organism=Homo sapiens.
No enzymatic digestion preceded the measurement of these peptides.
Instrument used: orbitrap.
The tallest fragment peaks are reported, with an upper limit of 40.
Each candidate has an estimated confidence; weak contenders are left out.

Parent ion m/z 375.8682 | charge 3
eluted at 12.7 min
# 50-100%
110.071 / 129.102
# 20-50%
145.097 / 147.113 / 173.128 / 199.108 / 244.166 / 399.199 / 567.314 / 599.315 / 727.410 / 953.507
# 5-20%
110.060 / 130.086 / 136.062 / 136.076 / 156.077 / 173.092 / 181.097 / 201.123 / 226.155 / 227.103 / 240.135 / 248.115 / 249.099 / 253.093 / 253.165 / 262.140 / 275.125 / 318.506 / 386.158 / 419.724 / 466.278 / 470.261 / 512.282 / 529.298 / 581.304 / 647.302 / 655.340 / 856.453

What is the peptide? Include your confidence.
- ATPEKSLHDK (very strong, 99%)

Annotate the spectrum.
110.071 -> imm. H, 129.102 -> y1-H2O, 130.086 -> y1-NH3, 145.097 -> a2, 147.113 -> y1, 173.092 -> b2, 173.128 -> SL-CO internal, 181.097 -> TP-H2O internal, 199.108 -> TP internal, 201.123 -> SL internal, 227.103 -> PE internal, 253.093 -> HD internal, 262.140 -> y2, 318.506 -> y8+++, 399.199 -> y3, 419.724 -> y7-H2O++, 466.278 -> KSLH internal, 512.282 -> y4, 581.304 -> y5-H2O, 599.315 -> y5, 856.453 -> y7, 953.507 -> y8